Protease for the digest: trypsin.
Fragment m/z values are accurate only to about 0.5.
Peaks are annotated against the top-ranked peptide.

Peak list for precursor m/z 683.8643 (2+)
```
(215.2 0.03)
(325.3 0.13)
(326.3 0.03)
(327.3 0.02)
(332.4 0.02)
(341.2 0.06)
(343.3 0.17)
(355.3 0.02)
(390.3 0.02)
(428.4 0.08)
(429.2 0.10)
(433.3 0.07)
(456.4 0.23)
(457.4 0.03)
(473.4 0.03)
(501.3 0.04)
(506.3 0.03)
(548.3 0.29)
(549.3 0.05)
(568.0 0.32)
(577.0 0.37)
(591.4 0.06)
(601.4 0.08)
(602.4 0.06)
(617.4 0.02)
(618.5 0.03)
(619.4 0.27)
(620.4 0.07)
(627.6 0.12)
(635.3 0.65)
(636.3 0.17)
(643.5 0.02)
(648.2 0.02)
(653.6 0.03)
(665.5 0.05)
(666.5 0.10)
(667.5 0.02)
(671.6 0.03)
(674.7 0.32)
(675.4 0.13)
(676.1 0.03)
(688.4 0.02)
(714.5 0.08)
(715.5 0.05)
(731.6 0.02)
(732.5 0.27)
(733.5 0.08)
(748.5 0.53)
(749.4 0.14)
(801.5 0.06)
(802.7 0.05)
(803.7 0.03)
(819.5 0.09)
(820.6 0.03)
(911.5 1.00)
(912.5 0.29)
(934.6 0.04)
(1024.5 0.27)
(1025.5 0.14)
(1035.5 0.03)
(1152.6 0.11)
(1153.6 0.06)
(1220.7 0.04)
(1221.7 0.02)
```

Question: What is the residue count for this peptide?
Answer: 12 amino acid residues.

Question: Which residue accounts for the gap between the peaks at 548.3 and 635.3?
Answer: The spacing of 87.0 matches serine (S), whose residue mass is 87.0.

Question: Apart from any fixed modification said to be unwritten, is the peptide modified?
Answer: No.

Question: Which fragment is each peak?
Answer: 433.3 [y4], 548.3 [y5], 635.3 [y6], 748.5 [y7], 911.5 [y8], 1024.5 [y9], 1152.6 [y10], 577.0 [y10^2], 627.6 [y11^2], 215.2 [b2], 343.3 [b3], 619.4 [b5], 732.5 [b6], 819.5 [b7], 934.6 [b8], 1035.5 [b9], 1220.7 [b11], 617.4 [y6-18], 568.0 [y10-18^2], 325.3 [b3-18], 601.4 [b5-18], 714.5 [b6-18], 801.5 [b7-18], 428.4 [a4], 591.4 [a5], 456.4 [b4 or y8^2], 674.7 [precursor-18^2], 549.3 [y5 iso1], 620.4 [b5 iso1], 636.3 [y6 iso1], 733.5 [b6 iso1], 749.4 [y7 iso1], 820.6 [b7 iso1], 912.5 [y8 iso1], 1025.5 [y9 iso1], 1153.6 [y10 iso1], 1221.7 [b11 iso1]

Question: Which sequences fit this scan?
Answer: {"ITQIYISDTNAK": "99%"}

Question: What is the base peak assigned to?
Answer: Identity of m/z 911.5: y8 - the last 8 residues (YISDTNAK), charge 1+.

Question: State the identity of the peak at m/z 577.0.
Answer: Peak m/z 577.0 -> y10^2: the last 10 residues (QIYISDTNAK), charge 2+.